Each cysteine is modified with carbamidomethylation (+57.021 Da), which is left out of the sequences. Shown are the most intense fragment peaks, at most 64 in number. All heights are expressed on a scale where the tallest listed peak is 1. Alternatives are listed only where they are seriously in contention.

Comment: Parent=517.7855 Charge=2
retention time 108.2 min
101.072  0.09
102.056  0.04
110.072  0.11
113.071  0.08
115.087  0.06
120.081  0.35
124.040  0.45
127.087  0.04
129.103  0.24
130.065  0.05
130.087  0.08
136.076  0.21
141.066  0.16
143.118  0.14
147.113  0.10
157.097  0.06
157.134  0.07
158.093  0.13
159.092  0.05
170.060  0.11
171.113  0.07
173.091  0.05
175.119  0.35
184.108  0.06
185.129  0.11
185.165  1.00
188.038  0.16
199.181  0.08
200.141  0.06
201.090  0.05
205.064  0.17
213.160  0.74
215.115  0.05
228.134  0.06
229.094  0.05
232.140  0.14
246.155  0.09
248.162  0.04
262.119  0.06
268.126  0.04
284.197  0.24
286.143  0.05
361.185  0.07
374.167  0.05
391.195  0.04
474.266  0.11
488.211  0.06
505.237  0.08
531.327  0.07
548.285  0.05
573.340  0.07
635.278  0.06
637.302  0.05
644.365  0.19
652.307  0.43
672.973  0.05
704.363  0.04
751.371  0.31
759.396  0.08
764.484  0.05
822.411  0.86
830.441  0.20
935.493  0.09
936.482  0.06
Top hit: VLAVFNSER (99%)
Monoisotopic mass: 1033.5556 Da
Matched intensity: 56%
Measured neutral mass: 1033.556 Da
Order not shown by the fragments: S7-E8
Peak identities: 175.12 y1 +R, 391.20 y3 +SE, 505.24 y4 +N, 652.31 y5 +F, 751.37 y6 +V, 822.41 y7 +A, 935.49 y8 +L, 213.16 b2 +VL, 284.20 b3 +A, 158.09 y1-NH3, 374.17 y3-NH3, 488.21 y4-NH3, 635.28 y5-NH3, 185.17 a2, 143.12 internal-AV-CO, 157.13 internal-LA-CO, 171.11 internal-AV, 185.13 internal-LA, 262.12 internal-FN, 102.06 immonium E, 120.08 immonium F
Probably mixed in: GM(ox)ADAVLEGR (2+), giving 205.06 b2, 232.14 y2, 361.19 y3, 474.27 y4, 573.34 y5, 759.40 y7, 830.44 y8

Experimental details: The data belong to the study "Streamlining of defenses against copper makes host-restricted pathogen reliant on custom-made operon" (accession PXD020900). The sample is from Bordetella bronchiseptica. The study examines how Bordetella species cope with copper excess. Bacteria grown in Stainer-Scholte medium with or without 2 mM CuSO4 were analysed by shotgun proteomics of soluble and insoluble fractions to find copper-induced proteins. Sample conditions: material: cells; medium: Stainer-Scholte medium. Enzyme used for proteolysis: trypsin. The data come from Q Exactive.